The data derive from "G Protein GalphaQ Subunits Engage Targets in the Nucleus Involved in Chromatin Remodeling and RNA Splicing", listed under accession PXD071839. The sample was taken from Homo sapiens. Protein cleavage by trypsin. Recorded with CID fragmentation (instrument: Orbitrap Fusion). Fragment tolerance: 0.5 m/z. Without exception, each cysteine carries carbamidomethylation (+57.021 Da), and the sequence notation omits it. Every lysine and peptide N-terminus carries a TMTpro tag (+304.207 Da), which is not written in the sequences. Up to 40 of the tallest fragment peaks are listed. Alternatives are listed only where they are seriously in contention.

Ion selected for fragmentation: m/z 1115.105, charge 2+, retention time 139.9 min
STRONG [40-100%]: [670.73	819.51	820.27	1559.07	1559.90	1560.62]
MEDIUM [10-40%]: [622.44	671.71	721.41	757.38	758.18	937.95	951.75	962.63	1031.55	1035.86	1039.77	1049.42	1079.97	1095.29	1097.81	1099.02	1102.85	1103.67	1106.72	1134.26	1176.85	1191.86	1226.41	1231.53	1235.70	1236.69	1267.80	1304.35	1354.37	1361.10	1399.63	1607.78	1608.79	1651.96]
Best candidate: MLGNEICLCIVGNK
Reliability: probable, 90%
Also possible: none in contention
Modifications: only the fixed ones
Formula: C83[13C]14H167N21[15N]4O27S3
Theoretical neutral mass: 2228.1976 Da
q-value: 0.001
From protein: Ras-related protein Rab-21 (RAB21, Q9UL25)
Position in protein: 120-133
Order not fixed by the main ion series: M1-I6, C7-L8, C9-I10, G12-K14
Interpreted peaks: 622.44 (y3); 721.41 (y4); 962.63 (b6); 1235.70 (b8); 1267.80 (y8); 1607.78 (b11); 1608.79 (b11 isotope)